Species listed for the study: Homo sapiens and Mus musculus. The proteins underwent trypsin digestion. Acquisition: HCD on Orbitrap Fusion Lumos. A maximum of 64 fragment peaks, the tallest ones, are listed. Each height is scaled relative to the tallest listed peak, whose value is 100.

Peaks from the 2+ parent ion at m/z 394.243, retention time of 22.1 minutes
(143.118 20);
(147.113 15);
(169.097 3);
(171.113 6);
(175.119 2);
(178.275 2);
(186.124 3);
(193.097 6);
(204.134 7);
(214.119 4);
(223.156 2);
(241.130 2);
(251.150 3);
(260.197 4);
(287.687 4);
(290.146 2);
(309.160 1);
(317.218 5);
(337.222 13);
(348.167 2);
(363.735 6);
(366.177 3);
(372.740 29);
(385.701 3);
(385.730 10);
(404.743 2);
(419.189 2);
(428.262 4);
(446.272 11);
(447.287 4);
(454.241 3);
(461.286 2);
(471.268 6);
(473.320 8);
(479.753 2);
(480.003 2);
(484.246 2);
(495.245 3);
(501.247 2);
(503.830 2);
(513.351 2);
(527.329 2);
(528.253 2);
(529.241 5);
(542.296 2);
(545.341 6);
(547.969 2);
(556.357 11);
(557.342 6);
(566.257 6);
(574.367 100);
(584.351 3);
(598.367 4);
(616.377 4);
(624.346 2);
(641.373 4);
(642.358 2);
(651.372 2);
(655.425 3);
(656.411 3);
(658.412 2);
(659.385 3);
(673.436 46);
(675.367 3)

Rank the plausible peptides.
(carb)-AVTRIGK
P(correct): 85%
Runners-up: none of these [15%]

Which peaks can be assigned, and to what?
y1 at 147.113, y2 at 204.134, y3 at 317.218, y4 at 473.320, y5 at 574.367, y5²⁺ at 287.687, y6 at 673.436, y6²⁺ at 337.222, b2 at 214.119, b4 at 471.268, b5 at 584.351, b6 at 641.373, y5-H2O at 556.357, y5-NH3 at 557.342, y6-H2O at 655.425, y6-NH3 at 656.411, b4-NH3 at 454.241, b6-NH3 at 624.346, a2 at 186.124, precursor-NH3²⁺ at 385.730, internal IG-CO at 143.118, internal IG at 171.113, internal TRIG at 428.262

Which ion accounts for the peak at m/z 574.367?
The ion y5 accounts for m/z 574.367: the last 5 residues (TRIGK), charge 1+.